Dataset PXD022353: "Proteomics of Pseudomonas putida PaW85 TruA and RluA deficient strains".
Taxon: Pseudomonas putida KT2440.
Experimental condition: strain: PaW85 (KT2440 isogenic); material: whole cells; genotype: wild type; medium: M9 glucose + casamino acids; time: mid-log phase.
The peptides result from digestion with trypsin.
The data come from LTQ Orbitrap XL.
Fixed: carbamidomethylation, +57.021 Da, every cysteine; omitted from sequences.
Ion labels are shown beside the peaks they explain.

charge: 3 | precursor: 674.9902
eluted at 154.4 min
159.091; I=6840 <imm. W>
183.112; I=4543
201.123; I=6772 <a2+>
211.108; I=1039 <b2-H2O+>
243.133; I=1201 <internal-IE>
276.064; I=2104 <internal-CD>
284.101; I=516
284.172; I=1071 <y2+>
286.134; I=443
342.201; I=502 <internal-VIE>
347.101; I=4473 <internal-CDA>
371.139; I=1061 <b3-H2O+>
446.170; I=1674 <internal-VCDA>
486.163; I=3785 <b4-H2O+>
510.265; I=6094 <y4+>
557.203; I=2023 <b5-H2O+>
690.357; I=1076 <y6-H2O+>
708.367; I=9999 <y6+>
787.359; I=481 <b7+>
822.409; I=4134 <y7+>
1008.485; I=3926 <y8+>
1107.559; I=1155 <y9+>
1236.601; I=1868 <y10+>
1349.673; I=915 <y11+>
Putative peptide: EVCDAVIEVWNPTPEHK
Certainty: 0.99
Formula: C89H135N23O29S
Mass error: -1.4 ppm
Precursor neutral mass: 2021.949 Da
Residues whose order the peaks leave open: E1-V6, P12-T13, P14-E15, H16-K17